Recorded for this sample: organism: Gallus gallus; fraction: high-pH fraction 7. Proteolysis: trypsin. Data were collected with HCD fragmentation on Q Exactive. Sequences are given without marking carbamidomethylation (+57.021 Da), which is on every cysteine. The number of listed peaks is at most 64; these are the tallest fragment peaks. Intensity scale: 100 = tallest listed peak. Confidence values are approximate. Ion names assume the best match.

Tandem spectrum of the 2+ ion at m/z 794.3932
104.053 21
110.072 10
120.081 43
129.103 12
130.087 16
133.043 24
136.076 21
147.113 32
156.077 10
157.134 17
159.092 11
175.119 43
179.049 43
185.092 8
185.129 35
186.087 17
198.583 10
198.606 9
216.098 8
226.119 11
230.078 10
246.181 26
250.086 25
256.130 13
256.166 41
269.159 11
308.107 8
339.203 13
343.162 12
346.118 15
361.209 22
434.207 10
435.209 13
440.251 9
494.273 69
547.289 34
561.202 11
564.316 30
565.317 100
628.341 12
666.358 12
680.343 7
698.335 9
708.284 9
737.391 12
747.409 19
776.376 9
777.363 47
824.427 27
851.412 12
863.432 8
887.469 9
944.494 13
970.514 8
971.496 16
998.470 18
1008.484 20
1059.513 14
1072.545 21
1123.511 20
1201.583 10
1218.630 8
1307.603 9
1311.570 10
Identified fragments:
156.077: y1
269.159: y2
494.273: y4
565.317: y5
666.358: y6
737.391: y7
824.427: y8
971.496: y9
1072.545: y10
1201.583: y11
185.129: b2
256.166: b3
157.134: a2
339.203: int PQL
104.053: Imm-M
110.072: Imm-H
120.081: Imm-F
Assignment: ALAMETFSATAPQLH (0.99)
Elemental formula: C70H110N18O22S; Monoisotopic mass: 1586.7763 Da; Mass error: -2.8 ppm; Intensity explained: 38%; Cleavages seen: 12 of 14; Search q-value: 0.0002; Protein match: Aminopeptidase B (RNPEP, A0A8V1A0A4); Position in protein: 605-619; Measured neutral mass: 1586.772 Da; Stretches of unproven order: A1-L2, P12-Q13